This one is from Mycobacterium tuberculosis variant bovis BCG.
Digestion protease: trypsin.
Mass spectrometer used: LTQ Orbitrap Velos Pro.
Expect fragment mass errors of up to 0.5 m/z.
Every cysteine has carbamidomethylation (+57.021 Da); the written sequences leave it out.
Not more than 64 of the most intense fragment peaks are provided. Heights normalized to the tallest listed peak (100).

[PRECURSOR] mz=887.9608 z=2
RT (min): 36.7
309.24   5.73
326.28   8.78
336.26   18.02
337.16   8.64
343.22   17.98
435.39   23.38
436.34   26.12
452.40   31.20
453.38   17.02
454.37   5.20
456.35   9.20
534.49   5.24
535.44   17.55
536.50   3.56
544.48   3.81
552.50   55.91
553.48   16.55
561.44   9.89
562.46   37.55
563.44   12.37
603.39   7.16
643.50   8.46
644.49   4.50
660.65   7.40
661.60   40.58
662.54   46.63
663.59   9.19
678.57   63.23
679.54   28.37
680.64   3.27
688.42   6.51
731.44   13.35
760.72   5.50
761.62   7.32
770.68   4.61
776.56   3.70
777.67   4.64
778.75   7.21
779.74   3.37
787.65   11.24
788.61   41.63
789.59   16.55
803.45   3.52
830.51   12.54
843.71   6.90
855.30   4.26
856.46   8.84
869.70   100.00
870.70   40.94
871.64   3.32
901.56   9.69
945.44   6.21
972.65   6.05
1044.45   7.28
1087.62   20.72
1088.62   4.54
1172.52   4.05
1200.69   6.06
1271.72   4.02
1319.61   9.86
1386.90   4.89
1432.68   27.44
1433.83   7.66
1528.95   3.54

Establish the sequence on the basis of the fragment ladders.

The precursor ion (m/z 887.9608, charge 2+) has a neutral mass of 1773.907 Da.

The y ions, taken from the C-terminus, build up from water plus a proton (19.018):
y? 343.22: +324.20 = a stretch of undetermined residues
y? 456.35: +113.13 = L/I
y? 603.39: +147.04 = F
y? 731.44: +128.05 = K/Q
y? 830.51: +99.07 = V
y? 901.56: +71.05 = A
y? 972.65: +71.09 = A
y? 1087.62: +114.97 = D
y? 1200.69: +113.07 = L/I
y? 1271.72: +71.03 = A
y? 1386.90: +115.18 = D
y? 1528.95: +142.05 = maybe A + A
What remains between the final y ion and the whole peptide (MH+)? 245.96 = perhaps D + M, or F + V, or M(+15.99) + V (order unknown)

The b-ion series, read from the N-terminus, with a start of 1.007 (one proton):
b? 688.42: +687.41 = a stretch of undetermined residues
b? 803.45: +115.03 = D
b? 945.44: +141.99 = maybe A + A
b? 1044.45: +99.01 = V
b? 1172.52: +128.07 = K/Q
b? 1319.61: +147.09 = F
b? 1432.68: +113.07 = L/I
What remains between the final b ion and the whole peptide (MH+, less water)? 324.22 = a stretch of undetermined residues

So far the sequence reads (245.96 Da)(142.05 Da)DALDAAV(K/Q)FL(324.20 Da), with masses in place of the unread parts. Read L as L or I.

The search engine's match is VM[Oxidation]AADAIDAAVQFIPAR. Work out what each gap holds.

245.96 Da is VM[Oxidation], whose residues add up to 246.104.
142.05 Da is AA, whose residues add up to 142.074.
324.20 Da is PAR, whose residues add up to 324.191.
Whole peptide: calculated 1773.908 Da, measured 1773.907.

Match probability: 99%
Annotation: 326.28 = y3-NH3; 343.22 = y3; 456.35 = y4; 535.44 = y10-H2O^2; 544.48 = y10^2; 603.39 = y5; 688.42 = b7; 731.44 = y6; 803.45 = b8; 830.51 = y7; 856.46 = b9-H2O; 901.56 = y8; 945.44 = b10; 972.65 = y9; 1044.45 = b11; 1087.62 = y10; 1088.62 = y10 M+1; 1172.52 = b12; 1200.69 = y11; 1271.72 = y12; 1319.61 = b13; 1386.90 = y13; 1432.68 = b14; 1433.83 = b14 M+1; 1528.95 = y15